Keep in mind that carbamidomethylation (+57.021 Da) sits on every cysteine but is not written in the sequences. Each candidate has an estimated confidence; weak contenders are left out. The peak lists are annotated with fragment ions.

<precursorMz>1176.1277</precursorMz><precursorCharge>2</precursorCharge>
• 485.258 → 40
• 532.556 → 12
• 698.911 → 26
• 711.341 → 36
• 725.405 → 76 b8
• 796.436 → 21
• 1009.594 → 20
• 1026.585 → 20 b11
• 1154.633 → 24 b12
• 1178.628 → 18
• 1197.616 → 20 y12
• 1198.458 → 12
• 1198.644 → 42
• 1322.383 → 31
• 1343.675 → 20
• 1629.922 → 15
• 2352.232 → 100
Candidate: AGIEAALVSTLQPGDDVVVVNAGR
Confidence in the match: toss-up, 60%
Neutral mass: 2350.241 Da

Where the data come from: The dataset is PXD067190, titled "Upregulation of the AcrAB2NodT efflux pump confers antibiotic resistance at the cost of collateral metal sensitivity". Species sampled: Caulobacter vibrioides. Sample conditions: material: whole cells (total protein fraction). Proteolytic enzyme: trypsin. The measurements were made on timsTOF Pro.